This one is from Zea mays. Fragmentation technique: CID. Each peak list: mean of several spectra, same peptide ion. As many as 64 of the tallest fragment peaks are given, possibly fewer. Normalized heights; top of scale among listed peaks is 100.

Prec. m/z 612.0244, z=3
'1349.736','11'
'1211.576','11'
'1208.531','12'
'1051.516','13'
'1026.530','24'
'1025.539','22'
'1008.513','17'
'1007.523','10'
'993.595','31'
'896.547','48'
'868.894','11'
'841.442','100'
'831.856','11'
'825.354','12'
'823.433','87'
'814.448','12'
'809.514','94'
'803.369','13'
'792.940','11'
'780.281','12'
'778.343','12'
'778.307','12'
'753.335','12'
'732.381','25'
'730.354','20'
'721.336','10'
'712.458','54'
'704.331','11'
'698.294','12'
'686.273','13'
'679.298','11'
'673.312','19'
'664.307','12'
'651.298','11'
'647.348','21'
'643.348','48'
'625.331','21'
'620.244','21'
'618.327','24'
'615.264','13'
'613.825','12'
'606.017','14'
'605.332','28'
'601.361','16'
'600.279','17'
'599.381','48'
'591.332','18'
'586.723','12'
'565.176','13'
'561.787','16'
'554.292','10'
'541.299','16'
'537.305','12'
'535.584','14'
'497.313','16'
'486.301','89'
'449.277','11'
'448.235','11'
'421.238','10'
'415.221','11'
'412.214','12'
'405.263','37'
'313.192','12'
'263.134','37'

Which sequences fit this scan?
KGIWASPTPSPLLPTLR 99%

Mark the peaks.
y7 2+ = 405.26, b8-H2O 2+ = 412.21, b8 2+ = 421.24, y4 = 486.30, y9 2+ = 497.31, b11 2+ = 561.79, y5 = 599.38, parent-H2O 3+ = 606.02, b12 2+ = 618.33, b6-H2O = 625.33, b6 = 643.35, y6 = 712.46, y7 = 809.51, b8-H2O = 823.43, b8 = 841.44, y8 = 896.55, y9 = 993.60, b10-H2O = 1007.52, b10-NH3 = 1008.51, b10 = 1025.54, b10 13C = 1026.53, y13 = 1349.74

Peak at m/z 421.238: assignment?
The signal at m/z 421.238 corresponds to b8 2+, namely the first 8 residues (KGIWASPT), charge 2+.

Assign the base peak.
That peak, m/z 841.442, is b8: the first 8 residues (KGIWASPT), charge 1+.

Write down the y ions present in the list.
y4, y5, y6, y7, y8, y9 and y13.